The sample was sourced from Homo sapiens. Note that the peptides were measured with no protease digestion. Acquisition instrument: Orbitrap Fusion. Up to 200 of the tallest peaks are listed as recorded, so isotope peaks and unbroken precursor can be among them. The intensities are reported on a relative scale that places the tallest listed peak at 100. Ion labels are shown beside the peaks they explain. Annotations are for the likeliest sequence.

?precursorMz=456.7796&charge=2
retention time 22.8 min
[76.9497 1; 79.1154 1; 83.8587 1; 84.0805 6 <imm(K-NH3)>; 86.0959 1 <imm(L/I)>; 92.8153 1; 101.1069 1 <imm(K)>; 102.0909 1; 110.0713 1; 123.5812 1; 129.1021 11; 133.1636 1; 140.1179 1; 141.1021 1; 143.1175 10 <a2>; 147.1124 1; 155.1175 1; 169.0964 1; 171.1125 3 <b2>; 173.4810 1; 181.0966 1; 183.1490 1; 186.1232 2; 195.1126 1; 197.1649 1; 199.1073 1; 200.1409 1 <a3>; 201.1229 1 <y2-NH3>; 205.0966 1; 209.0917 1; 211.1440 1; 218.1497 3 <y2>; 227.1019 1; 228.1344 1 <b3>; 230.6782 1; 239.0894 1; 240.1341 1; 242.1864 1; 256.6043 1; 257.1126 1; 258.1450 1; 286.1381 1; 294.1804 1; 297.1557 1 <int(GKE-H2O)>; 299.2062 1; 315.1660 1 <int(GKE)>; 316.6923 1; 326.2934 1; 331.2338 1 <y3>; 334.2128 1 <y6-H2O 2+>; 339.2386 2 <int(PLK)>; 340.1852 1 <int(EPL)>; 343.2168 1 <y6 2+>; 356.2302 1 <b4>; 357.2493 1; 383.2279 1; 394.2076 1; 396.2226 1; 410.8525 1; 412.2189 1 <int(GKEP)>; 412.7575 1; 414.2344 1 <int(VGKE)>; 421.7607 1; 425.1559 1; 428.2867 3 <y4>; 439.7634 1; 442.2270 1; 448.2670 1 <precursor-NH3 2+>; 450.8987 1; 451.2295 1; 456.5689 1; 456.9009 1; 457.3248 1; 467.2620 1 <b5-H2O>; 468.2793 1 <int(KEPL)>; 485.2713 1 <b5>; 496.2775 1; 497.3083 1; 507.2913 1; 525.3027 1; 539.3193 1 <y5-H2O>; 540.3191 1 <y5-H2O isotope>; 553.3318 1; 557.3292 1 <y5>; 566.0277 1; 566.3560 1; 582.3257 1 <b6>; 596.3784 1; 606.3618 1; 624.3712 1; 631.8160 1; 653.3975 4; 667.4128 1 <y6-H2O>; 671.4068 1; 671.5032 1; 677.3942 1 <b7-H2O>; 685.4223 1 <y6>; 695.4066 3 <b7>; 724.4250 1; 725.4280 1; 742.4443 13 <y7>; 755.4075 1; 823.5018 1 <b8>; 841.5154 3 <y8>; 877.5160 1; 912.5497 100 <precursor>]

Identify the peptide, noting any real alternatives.
AVGKEPLKA
How sure: 99%
Also possible: nothing close

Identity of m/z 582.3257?
Ion b6 is the peak at m/z 582.3257: the first 6 residues (AVGKEP), charge 1+.